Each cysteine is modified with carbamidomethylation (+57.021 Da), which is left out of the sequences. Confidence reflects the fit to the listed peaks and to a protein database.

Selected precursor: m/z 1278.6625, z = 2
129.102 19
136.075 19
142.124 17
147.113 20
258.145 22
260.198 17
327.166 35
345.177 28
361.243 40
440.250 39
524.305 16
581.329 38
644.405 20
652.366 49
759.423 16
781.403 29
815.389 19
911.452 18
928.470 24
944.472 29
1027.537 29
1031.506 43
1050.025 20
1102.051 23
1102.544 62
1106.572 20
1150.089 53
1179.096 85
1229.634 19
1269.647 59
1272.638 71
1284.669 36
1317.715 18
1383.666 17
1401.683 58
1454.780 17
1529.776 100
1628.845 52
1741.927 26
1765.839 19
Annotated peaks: 147.113 is y1 | 260.198 is y2 | 361.243 is y3 | 524.305 is y4 | 581.329 is y5 | 652.366 is y6 | 781.403 is y7 | 944.472 is y8 | 1031.506 is y9 | 1102.544 is y10 | 1272.638 is y12 | 1401.683 is y13 | 1529.776 is y14 | 1628.845 is y15 | 1741.927 is y16 | 1050.025 is y19++ | 1106.572 is y20++ | 1150.089 is y21++ | 258.145 is b3 | 345.177 is b4 | 815.389 is b8 | 928.470 is b9 | 1027.537 is b10 | 1284.669 is b12 | 1454.780 is b14 | 129.102 is y1-H2O | 1383.666 is y13-H2O | 327.166 is b4-H2O | 440.250 is b5-H2O | 911.452 is b9-NH3 | 1269.647 is prec-H2O++ | 136.075 is immonium Y
Call: SAVSINDQLVKEGLASYEAGYTLK
Chance of being right: 0.99
Chemical formula: C113H182N28O39
Calculated mass: 2555.3119 Da
Precursor mass error: -0.6 ppm
Share of listed intensity explained: 84%
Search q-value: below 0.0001
From protein: RING finger protein 17 (Rnf17, Q99MV7)
Protein positions: 872-895
Species: Mus musculus
Observed mass: 2555.310 Da
Order taken from the database: S1-V3, N6-Q8, G13-L14

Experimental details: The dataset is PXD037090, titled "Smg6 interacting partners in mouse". organism=Mus musculus. Recorded for this sample: material: chromatoid body from testis; genotype: Smg6 germ-cell conditional knockout (Ngn3-Cre); extract: DDX4 immunoprecipitation (chromatoid body isolation). The peptides come from proteins digested with trypsin. Tandem mass spectra were obtained on LTQ Orbitrap Elite by means of HCD fragmentation.